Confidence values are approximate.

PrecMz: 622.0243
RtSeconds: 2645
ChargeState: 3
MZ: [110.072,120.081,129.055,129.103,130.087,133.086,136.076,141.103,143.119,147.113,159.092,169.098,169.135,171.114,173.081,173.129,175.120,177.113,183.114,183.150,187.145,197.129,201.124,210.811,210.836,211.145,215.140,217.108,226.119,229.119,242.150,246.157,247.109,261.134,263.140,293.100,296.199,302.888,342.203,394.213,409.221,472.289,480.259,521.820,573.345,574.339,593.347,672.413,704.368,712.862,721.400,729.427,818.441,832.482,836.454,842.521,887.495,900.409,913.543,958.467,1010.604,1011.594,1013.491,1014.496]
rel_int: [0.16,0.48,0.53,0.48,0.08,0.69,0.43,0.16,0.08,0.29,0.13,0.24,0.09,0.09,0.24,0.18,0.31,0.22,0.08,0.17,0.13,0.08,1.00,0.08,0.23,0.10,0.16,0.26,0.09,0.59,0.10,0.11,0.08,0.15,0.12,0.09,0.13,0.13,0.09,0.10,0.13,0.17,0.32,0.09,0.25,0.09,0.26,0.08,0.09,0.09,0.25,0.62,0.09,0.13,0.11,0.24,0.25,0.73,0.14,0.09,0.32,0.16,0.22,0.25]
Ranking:
* VTIEPAGSVPALGVTPTVR, probability 0.99
Modified residues: none
Calculated mass: 1863.0466 Da
Share of listed intensity explained: 28%
Bond coverage: 9 of 18
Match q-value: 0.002
Organism: Homo sapiens
Measured neutral mass: 1863.051 Da
Order not shown by the fragments: V1-T2, I3-V9, P16-V18
Annotated peaks: {"173.13": "a2", "175.12": "y1", "183.11": "b2-18", "201.12": "b2", "226.12": "PAG internal", "242.15": "ALG internal", "296.20": "b3-18", "472.29": "y4", "573.35": "y5", "672.41": "y6", "729.43": "y7", "832.48": "y17(2+)", "836.45": "b9-18", "842.52": "y8", "913.54": "y9", "1010.60": "y10"}

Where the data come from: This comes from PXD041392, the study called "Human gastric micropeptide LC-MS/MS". Origin (species): Homo sapiens. Proteins were cut into peptides with trypsin. Acquired on Orbitrap Fusion Lumos with HCD.